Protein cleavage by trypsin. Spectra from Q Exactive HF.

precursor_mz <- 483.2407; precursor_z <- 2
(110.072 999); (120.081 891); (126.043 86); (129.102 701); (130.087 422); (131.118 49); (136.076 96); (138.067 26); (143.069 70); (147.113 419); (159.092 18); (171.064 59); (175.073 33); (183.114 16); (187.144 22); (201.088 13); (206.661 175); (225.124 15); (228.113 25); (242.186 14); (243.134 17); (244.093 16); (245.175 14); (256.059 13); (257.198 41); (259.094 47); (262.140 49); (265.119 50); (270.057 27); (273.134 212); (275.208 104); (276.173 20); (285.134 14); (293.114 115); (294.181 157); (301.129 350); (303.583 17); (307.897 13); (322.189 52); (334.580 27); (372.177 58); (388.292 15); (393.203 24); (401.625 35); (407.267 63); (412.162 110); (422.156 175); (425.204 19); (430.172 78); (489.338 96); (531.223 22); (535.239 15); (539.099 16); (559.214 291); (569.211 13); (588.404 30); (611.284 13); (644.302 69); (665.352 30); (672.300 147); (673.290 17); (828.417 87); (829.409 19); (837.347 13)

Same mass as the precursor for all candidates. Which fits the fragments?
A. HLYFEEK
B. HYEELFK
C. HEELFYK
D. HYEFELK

B - HYEELFK.

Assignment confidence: 99%
Fragment matches: 110.072 imm H, 120.081 imm F, 129.102 y1-H2O, 130.087 y1-NH3, 136.076 imm Y, 147.113 y1, 225.124 internal EL-H2O, 243.134 internal EL, 259.094 internal EE, 265.119 internal YE-CO, 273.134 a2, 276.173 y2-H2O, 293.114 internal YE, 294.181 y2, 301.129 b2, 372.177 internal EEL, 407.267 y3, 412.162 b3-H2O, 422.156 internal YEE, 430.172 b3, 531.223 a4, 535.239 internal YEEL, 559.214 b4, 644.302 a5, 665.352 y5, 672.300 b5, 828.417 y6